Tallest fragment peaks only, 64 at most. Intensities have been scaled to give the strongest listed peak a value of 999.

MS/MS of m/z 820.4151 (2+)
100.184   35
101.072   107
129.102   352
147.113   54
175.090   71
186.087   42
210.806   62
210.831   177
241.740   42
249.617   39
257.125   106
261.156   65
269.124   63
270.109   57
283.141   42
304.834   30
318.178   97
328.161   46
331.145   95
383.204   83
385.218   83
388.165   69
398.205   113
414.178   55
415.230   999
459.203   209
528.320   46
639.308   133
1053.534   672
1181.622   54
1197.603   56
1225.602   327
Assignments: 101.072 [imm Q], 129.102 [y1-18], 147.113 [y1], 175.090 [a2], 186.087 [QG internal], 257.125 [AQG internal], 261.156 [y2], 269.124 [PGN internal], 318.178 [y3], 328.161 [AQGA internal], 331.145 [b3], 385.218 [QGAK internal], 388.165 [b4], 398.205 [y4-17], 415.230 [y4], 459.203 [b5], 528.320 [y5], 1053.534 [y11], 1181.622 [y12], 1197.603 [a13], 1225.602 [b13]
Ranked matches: {"MAQGAKPGEGGQLPGNK": 0.99}
Modifications: none | Formula: C68H114N22O23S | Matched intensity: 83% | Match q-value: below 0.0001 | Protein's organism: Bacillus subtilis | Observed mass: 1638.816 Da

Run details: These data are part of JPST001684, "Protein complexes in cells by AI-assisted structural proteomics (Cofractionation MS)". Sample organism: Bacillus subtilis subsp. subtilis str. 168. Sample details: strain: 168. Cleavage enzyme: trypsin. Instrument for these spectra: Q Exactive.